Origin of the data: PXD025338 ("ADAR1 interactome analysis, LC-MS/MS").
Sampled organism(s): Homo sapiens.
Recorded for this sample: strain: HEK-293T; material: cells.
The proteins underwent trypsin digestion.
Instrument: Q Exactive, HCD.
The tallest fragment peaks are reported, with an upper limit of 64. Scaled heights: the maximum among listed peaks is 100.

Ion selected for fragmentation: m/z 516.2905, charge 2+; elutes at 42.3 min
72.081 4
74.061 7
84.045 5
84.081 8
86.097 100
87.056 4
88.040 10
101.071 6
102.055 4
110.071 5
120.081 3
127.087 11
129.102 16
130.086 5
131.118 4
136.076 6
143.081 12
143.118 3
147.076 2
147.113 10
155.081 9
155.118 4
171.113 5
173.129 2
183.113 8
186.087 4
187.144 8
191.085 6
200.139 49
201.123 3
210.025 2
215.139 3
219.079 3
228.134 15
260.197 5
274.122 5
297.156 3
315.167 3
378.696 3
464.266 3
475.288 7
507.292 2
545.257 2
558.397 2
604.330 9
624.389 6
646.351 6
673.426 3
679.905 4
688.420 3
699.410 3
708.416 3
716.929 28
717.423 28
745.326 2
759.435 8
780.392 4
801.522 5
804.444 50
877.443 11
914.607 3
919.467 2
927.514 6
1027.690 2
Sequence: NLSLESQIK [very high]
Molecular formula: C44H78N12O16
Calculated mass: 1030.5659 Da
Error: +0.6 ppm
Share of listed intensity explained: 55%
Bond coverage: 6 of 8
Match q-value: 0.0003
Neutral mass: 1030.566 Da
Identified fragments:
  84.045 imm. E-H2O
  84.081 imm. K-NH3
  86.097 imm. L/I
  87.056 a1
  101.071 imm. Q
  102.055 imm. E
  129.102 y1-H2O
  130.086 y1-NH3
  147.113 y1
  173.129 int LS-CO
  183.113 int LS-H2O
  200.139 a2
  201.123 int LS
  228.134 b2
  260.197 y2
  297.156 b3-H2O
  315.167 b3
  475.288 y4
  604.330 y5
  804.444 y7